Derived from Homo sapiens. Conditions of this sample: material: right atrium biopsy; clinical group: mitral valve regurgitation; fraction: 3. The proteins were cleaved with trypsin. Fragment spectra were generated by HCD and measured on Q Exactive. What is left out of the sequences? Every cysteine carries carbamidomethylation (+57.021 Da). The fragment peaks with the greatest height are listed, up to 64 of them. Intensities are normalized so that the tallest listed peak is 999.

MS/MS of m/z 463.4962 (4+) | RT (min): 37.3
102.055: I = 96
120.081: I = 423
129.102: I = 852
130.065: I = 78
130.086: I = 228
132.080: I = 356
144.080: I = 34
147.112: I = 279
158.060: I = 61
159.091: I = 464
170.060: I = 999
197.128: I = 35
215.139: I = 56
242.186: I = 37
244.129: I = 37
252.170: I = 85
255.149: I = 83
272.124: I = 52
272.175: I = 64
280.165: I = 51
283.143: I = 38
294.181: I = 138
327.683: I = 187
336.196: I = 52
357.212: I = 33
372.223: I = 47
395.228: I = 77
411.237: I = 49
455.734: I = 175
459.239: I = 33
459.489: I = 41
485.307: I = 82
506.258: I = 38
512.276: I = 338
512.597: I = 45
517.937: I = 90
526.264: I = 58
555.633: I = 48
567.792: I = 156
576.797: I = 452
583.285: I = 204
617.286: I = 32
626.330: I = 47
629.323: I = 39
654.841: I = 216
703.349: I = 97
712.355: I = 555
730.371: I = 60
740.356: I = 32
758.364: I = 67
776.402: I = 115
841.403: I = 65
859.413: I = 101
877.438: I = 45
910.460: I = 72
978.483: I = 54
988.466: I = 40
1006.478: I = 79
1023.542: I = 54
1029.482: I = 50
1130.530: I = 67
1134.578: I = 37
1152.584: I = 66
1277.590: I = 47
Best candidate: WLKDGVELTREETFK
Posterior probability: 0.99
Molecular formula: C84H131N21O26
Matched intensity: 66%
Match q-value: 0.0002
Protein: Myosin-binding protein C, cardiac-type (MYBPC3, Q14896)
Position in protein: 486-500
Species: Homo sapiens
Stretches of unproven order: T9-E12
Matched peaks: {"immonium E": 102.055, "immonium F": 120.081, "y1-18": 129.102, "y1-17": 130.086, "y1": 147.112, "immonium W": 159.091, "internal-LT-18": 197.128, "internal-LT": 215.139, "internal-LK": 242.186, "internal-KD": 244.129, "internal-DGV": 272.124, "a2": 272.175, "y2": 294.181, "internal-LKD": 357.212, "y3": 395.228, "b3-17": 411.237, "y7^2+": 455.734, "prec-17^4+": 459.239, "prec-17^4+ isotope": 459.489, "y4-18": 506.258, "y8^2+": 512.276, "y13^3+": 517.937, "b4-17": 526.264, "y14^3+": 555.633, "y9-18^2+": 567.792, "y9^2+": 576.797, "b5-17": 583.285, "y10^2+": 626.330, "y11^2+": 654.841, "y12-18^2+": 703.349, "y12^2+": 712.355, "y13^2+": 776.402, "y7": 910.460, "y8": 1023.542, "y9-18": 1134.578, "y9": 1152.584}